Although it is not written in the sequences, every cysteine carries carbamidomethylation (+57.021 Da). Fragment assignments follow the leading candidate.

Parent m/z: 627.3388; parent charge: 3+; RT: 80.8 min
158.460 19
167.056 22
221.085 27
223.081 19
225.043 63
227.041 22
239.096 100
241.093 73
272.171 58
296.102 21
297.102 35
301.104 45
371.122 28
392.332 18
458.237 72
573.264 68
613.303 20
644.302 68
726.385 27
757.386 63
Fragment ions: y(2) = 272.171 | y(4) = 458.237 | y(5) = 573.264 | b(6) = 613.303 | y(6) = 644.302 | b(7) = 726.385 | y(7) = 757.386
Putative IDs:
1) APEMLALIQGVIADGEPR, 90%
Modifications: none | Molecular formula: C82H138N22O26S | Order not shown by the fragments: A1-A6, I8-V11, G15-E16, P17-R18

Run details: Organism: Brucella abortus. Experimental condition: strain: 104-M; material: cells. Protein cleavage by trypsin. MS instrument: Q Exactive.